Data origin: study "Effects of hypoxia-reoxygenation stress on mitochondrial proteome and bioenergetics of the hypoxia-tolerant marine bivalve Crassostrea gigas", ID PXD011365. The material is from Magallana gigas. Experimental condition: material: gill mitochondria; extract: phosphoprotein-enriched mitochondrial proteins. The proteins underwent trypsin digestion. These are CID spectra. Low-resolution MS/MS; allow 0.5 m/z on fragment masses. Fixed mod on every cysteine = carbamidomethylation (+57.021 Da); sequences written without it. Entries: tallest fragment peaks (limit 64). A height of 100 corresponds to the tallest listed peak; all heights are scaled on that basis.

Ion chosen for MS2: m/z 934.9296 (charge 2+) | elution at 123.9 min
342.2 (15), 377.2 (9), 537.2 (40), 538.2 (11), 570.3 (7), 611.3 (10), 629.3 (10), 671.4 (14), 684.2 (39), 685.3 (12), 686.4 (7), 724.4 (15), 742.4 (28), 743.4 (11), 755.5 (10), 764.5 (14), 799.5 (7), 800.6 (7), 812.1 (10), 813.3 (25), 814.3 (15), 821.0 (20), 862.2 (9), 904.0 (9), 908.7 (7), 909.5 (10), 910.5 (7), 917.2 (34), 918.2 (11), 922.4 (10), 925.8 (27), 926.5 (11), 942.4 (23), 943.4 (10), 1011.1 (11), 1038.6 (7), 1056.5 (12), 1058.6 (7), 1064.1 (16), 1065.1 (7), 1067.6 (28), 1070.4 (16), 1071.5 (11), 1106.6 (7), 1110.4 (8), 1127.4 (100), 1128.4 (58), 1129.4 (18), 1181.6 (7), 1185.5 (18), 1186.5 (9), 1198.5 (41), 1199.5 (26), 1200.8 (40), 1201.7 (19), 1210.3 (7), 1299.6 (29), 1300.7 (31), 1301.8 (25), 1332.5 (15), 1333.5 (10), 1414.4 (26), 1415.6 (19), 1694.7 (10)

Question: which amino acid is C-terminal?
That is arginine (R).

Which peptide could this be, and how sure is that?
  LDILDTAGQEEFCAMR | 99%

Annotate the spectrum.
1127.4 = y9, 1128.4 = y9 iso1, 1198.5 = y10, 537.2 = y4, 684.2 = y5, 1299.6 = y11, 742.4 = b7, 925.8 = precursor-H2O^2, 1199.5 = y10 iso1, 1414.4 = y12, 813.3 = y6, 942.4 = y7, 821.0 = y14^2, 1415.6 = y12 iso1, 1185.5 = b11, 1070.4 = y8, 1332.5 = b12, 724.4 = b7-H2O, 342.2 = b3, 814.3 = y6 iso1, 764.5 = y13^2, 671.4 = b6, 685.3 = y5 iso1, 1056.5 = b10, 743.4 = b7 iso1, 538.2 = y4 iso1, 1071.5 = y8 iso1, 1333.5 = b12 iso1, 943.4 = y7 iso1, 1694.7 = b15, 377.2 = y3, 1186.5 = b11 iso1, 1110.4 = y9-NH3, 799.5 = b8, 570.3 = b5, 1038.6 = b10-H2O, 1181.6 = y10-NH3

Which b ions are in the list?
b3, b5, b6, b7, b8, b10, b11, b12 and b15.